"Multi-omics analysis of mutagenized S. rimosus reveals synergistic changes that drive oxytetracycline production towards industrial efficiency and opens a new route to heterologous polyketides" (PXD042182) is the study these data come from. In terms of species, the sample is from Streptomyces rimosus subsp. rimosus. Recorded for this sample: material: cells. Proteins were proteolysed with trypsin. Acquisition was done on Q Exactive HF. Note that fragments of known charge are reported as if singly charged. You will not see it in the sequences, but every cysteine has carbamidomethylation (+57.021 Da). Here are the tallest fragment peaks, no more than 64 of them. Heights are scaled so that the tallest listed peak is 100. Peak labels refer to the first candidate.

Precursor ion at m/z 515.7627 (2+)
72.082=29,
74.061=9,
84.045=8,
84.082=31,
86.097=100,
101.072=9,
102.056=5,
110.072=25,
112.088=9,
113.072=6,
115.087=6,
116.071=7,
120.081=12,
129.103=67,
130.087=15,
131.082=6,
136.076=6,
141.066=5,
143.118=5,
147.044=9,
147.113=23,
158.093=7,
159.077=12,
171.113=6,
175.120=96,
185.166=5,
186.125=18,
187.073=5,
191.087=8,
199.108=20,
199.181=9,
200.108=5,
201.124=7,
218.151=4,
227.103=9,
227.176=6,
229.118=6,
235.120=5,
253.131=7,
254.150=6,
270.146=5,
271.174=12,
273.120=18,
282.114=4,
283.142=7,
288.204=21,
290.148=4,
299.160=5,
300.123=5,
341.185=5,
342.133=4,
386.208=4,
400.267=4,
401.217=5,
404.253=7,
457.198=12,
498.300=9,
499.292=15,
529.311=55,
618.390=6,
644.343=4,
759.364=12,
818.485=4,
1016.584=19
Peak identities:
175.120: y1
288.204: y2
529.311: y5
644.343: y6
759.364: y7
159.077: b2
158.093: y1-NH3
141.066: b2-H2O
254.150: b3-H2O
131.082: a2
74.061: imm. T
86.097: imm. L/I
112.088: imm. R-NH3
Candidate: GTLDDPGSLR
How sure: 99%
Mods: none | Theoretical neutral mass: 1029.5091 Da | Bond coverage: 6 of 9 | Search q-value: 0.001 | Protein match: NAD-dependent epimerase/dehydratase domain-containing protein (SRIMR7_05310, A0ABY3YZ68) | Protein positions: 50-59 | Species: Streptomyces rimosus | Precursor neutral mass: 1029.511 Da | Order not shown by the fragments: G1-T2, P6-S8